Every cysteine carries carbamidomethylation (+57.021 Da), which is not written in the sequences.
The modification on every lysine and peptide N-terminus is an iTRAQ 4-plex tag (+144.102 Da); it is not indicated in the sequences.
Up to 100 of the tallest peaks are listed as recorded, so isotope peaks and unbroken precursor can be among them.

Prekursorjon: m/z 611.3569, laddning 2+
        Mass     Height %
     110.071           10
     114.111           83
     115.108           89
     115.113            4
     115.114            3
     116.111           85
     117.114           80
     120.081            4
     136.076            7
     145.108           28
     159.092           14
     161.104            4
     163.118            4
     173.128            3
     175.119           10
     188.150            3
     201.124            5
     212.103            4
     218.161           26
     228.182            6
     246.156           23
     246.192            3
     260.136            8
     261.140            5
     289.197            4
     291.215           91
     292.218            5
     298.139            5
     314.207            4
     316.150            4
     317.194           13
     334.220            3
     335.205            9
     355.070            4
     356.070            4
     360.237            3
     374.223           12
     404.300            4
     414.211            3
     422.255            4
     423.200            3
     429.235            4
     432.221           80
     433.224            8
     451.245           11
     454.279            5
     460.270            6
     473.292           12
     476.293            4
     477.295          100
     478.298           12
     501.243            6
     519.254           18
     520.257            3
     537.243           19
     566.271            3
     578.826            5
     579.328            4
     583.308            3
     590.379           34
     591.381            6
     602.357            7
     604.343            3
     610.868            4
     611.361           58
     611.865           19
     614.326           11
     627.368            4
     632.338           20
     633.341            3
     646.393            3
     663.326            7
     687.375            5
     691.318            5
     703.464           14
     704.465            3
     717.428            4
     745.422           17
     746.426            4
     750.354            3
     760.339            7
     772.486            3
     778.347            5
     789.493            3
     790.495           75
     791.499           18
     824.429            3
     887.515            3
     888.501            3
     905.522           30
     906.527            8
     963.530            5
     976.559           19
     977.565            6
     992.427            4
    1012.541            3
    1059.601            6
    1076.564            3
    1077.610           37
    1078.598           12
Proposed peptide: ESASLLWK, firm, 98%
PTMs: only the fixed ones; Chemical formula: C51[13C]6H92N12[15N]2O15; Precursor error: -1.3 ppm; Cleavages seen: 5 of 7; Species: Mus musculus
Annotation: 477.295 [y2] | 291.215 [y1] | 115.108 [reporter ion] | 116.111 [reporter ion] | 114.111 [reporter ion] | 117.114 [reporter ion] | 432.221 [b3] | 790.495 [y5] | 611.361 [precursor++] | 590.379 [y3] | 145.108 [tag ion] | 246.156 [a1] | 632.338 [b5] | 611.865 [precursor++ isotope] | 519.254 [b4] | 791.499 [y5 isotope] | 745.422 [b6] | 159.092 [imm(W)] | 703.464 [y4] | 478.298 [y2 isotope] | 614.326 [b5-H2O] | 433.224 [b3 isotope] | 602.357 [precursor-H2O++] | 460.270 [y2-NH3] | 501.243 [b4-H2O] | 591.381 [y3 isotope] | 201.124 [SL internal] | 292.218 [y1 isotope] | 746.426 [b6 isotope] | 717.428 [a6] | 115.113 [reporter ion] | 314.207 [SLL internal] | 604.343 [a5] | 115.114 [reporter ion] | 414.211 [b3-H2O] | 520.257 [b4 isotope] | 772.486 [y5-H2O] | 633.341 [b5 isotope] | 704.465 [y4 isotope] | 173.128 [SL-CO internal]

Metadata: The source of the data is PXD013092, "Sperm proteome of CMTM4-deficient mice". Sample source (organism): Mus musculus. Sample details: material: sperm; itraq mix: Cmtm4 knockout and wild type. Digestion was done with trypsin. Source instrument: Q Exactive.